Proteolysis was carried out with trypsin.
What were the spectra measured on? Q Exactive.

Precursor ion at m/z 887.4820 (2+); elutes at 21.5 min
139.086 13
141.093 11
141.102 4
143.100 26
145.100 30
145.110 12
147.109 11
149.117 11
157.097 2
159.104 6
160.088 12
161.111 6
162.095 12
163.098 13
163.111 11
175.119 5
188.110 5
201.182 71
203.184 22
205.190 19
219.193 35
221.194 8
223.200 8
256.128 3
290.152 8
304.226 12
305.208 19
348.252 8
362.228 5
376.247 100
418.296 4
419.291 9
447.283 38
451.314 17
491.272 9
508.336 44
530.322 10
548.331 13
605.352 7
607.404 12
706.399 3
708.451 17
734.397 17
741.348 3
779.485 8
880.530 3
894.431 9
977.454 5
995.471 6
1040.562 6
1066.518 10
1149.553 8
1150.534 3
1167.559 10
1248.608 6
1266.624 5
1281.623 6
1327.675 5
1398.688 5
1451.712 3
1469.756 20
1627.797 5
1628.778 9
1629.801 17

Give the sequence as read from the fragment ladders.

A neutral mass of 1772.949 Da follows from the precursor at m/z 887.4820 with charge 2+.

y ladder, starting at 19.018 for water plus a proton, read from the C-terminus:
y1 451.314: +432.296 = K(+304.21)
y2 508.336: +57.022 = G
y3 607.404: +99.068 = V
y4 708.451: +101.047 = T
y5 779.485: +71.034 = A
y6 880.530: +101.045 = T
y7 1040.562: +160.032 = C(+57.02)
y(n) 1327.675: +287.113 = a gap, perhaps T + W
From the last y ion up to MH+: 446.28 = a gap consistent with A + A, after taking off the terminal +304.21

The b series goes from the N-terminus, and its starting value is a proton (1.007):
b1 376.247: +375.240 = A with the terminal +304.21
b2 447.283: +71.036 = A
b3 548.331: +101.048 = T
b4 605.352: +57.021 = G
b5 734.397: +129.045 = E
b6 894.431: +160.034 = C(+57.02)
b7 995.471: +101.040 = T
b8 1066.518: +71.047 = A
b9 1167.559: +101.041 = T
b10 1266.624: +99.065 = V
Mass difference, last b ion to MH+ minus H2O: 489.32 = a gap, perhaps G + K(+304.21)

The peptide in the match is (itraq8)-AATGEC(cam)TATVGK(itraq8), at 1772.955 Da by calculation.

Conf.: 0.99
Identified fragments: 451.31 [y1 +K(itraq8)] | 508.34 [y2 +G] | 607.40 [y3 +V] | 708.45 [y4 +T] | 779.49 [y5 +A] | 880.53 [y6 +T] | 1040.56 [y7 +C(cam)] | 1327.68 [y10 +TGE] | 376.25 [b1 +(itraq8)-A] | 447.28 [b2 +A] | 548.33 [b3 +T] | 605.35 [b4 +G] | 734.40 [b5 +E] | 894.43 [b6 +C(cam)] | 995.47 [b7 +T] | 1066.52 [b8 +A] | 1167.56 [b9 +T] | 1266.62 [b10 +V] | 530.32 [b3-H2O] | 977.45 [b7-H2O] | 1149.55 [b9-H2O] | 1248.61 [b10-H2O] | 348.25 [a1] | 419.29 [a2] | 706.40 [a5] | 157.10 [internal-VG] | 305.21 [intact tag]